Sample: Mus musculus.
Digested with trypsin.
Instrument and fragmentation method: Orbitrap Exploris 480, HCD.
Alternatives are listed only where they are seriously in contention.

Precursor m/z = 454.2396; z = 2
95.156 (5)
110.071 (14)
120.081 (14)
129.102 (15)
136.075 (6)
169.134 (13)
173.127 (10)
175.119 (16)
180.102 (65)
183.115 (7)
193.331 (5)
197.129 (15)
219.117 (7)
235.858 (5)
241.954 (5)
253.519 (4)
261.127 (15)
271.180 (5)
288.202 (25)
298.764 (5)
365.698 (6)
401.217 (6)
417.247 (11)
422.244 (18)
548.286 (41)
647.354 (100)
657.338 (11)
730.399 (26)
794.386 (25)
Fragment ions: y1 175.12; b2-CH4SO 197.13; b2 261.13; y2-NH3 271.18; y2 288.20; y3 417.25; precursor-CH4SO^2 422.24; y4 548.29; y5 647.35; y6 794.39
Proposed peptide: LM[Oxidation]VMEIR, probability 99%
Modifications: oxidation on M2; Calculated monoisotopic mass: 906.4667 Da; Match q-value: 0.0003; Protein match: Proteasome activator complex subunit 1 (Psme1, P97371); Measured neutral mass: 906.465 Da